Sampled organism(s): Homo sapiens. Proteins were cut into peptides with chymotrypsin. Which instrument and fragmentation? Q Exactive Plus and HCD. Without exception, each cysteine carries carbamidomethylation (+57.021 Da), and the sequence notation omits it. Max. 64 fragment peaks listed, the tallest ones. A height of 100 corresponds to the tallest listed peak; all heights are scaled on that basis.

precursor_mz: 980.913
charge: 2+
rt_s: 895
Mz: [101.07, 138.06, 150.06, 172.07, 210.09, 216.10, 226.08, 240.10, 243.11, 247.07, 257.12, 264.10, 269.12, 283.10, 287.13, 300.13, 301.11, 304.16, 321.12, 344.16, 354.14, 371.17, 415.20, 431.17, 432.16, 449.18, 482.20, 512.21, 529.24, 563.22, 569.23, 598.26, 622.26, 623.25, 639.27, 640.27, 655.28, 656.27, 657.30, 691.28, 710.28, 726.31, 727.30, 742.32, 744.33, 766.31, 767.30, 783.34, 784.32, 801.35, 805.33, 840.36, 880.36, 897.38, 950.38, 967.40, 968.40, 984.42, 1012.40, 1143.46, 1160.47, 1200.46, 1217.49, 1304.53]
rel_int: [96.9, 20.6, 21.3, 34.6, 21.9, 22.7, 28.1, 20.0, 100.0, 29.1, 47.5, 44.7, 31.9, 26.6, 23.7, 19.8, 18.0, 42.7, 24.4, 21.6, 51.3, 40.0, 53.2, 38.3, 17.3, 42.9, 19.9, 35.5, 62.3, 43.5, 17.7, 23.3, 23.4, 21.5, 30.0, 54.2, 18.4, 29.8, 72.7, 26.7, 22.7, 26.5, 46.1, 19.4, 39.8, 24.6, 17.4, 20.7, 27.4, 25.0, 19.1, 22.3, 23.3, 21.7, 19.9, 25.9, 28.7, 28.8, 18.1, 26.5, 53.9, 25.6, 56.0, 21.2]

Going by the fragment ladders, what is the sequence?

Precursor (2+) at m/z 980.913: neutral mass 1959.811 Da.

We read the y series from the C-terminus, starting from water plus a proton (19.018):
y1 150.06: +131.04 = M
y2 264.10: +114.04 = N
y3 321.12: +57.02 = G
y4 449.18: +128.06 = Q
y5 563.22: +114.04 = N
y6 691.28: +128.06 = Q
y7 805.33: +114.05 = N
y(n) 1160.47: +355.14 = a gap that this step does not resolve
y(n) 1217.49: +57.02 = G
y(n) 1304.53: +87.04 = S
The last y ion falls 656.29 short of MH+, which corresponds to a gap that this step does not resolve

b ladder as read from the N-terminus, with a proton (1.007) as the base:
b(n) 287.13: +286.12 = a gap that this step does not resolve
b(n) 415.20: +128.07 = Q
b(n) 529.24: +114.04 = N
b(n) 657.30: +128.06 = Q
b(n) 744.33: +87.03 = S
b(n) 801.35: +57.02 = G

The steps fix [gap 286.12]QNQSG[gap 355.14]NQNQGNM, where a mass stands for residues that they leave open.

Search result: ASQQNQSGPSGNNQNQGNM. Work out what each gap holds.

The gap of 286.12 is ASQ, calculated 286.128.
The gap of 355.14 is PSGN, calculated 355.149.
Peptide mass: 1959.809 Da (calculated).

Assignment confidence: 0.99
Fragment assignments: 150.06 y1; 264.10 y2; 321.12 y3; 449.18 y4; 563.22 y5; 691.28 y6; 805.33 y7; 1160.47 y11; 1217.49 y12; 1304.53 y13; 287.13 b3; 415.20 b4; 529.24 b5; 657.30 b6; 744.33 b7; 801.35 b8; 247.07 y2-NH3; 431.17 y4-H2O; 432.16 y4-NH3; 1143.46 y11-NH3; 1200.46 y12-NH3; 269.12 b3-H2O; 512.21 b5-NH3; 640.27 b6-NH3; 726.31 b7-H2O; 727.30 b7-NH3; 783.34 b8-H2O; 784.32 b8-NH3; 968.40 b10-NH3; 172.07 internal GN; 216.10 internal SQ; 243.11 internal QN; 257.12 internal QQ; 300.13 internal NQG; 344.16 internal SQQ; 371.17 internal QQN; 598.26 internal PSGNNQ; 101.07 immonium Q